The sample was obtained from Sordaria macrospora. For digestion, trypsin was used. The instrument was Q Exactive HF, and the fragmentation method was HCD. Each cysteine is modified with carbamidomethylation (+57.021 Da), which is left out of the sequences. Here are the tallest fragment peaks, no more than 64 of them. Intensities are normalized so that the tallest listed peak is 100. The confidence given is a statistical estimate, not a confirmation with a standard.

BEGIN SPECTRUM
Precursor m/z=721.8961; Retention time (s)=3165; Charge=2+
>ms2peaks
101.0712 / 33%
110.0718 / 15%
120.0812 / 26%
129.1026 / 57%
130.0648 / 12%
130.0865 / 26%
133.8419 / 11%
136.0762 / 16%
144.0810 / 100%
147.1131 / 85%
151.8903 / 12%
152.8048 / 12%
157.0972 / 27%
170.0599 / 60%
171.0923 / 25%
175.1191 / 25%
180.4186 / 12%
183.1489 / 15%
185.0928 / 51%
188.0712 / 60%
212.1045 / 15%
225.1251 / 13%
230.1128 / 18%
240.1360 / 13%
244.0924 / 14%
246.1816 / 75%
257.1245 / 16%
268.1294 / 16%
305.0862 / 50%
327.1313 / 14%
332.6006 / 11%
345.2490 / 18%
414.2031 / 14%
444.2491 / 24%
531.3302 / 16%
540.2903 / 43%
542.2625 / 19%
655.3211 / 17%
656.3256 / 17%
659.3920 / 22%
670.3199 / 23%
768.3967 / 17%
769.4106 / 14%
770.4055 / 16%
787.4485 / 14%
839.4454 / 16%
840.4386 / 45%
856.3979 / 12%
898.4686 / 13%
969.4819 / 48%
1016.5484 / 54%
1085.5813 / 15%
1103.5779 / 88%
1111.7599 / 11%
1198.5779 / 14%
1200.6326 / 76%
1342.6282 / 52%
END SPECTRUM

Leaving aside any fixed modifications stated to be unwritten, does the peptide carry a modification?
Yes. The peptide carries the following: acetylation on the N-terminus.

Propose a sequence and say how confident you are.
(+42.01)-SIPSTQQQWVVK
Confidence in the match: good, 90%

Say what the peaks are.
101.0712: imm(Q); 129.1026: y1-H2O; 130.0865: y1-NH3; 147.1131: y1; 225.1251: b2-H2O; 246.1816: y2; 345.2490: y3; 531.3302: y4; 656.3256: b6; 659.3920: y5; 670.3199: int(PSTQQQ); 787.4485: y6; 898.4686: y7-NH3; 1016.5484: y8; 1085.5813: y9-H2O; 1103.5779: y9; 1200.6326: y10

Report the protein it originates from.
Enoyl reductase (ER) domain-containing protein (SMACR_08655, A0A8S8ZHV9), residues 2 to 13.

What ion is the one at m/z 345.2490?
m/z 345.2490 = y3; the last 3 residues (VVK), charge 1+.

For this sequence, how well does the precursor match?
The calculated m/z equals 721.8855; accordingly, the error equals +14.6 ppm.

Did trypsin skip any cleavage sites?
Zero missed sites.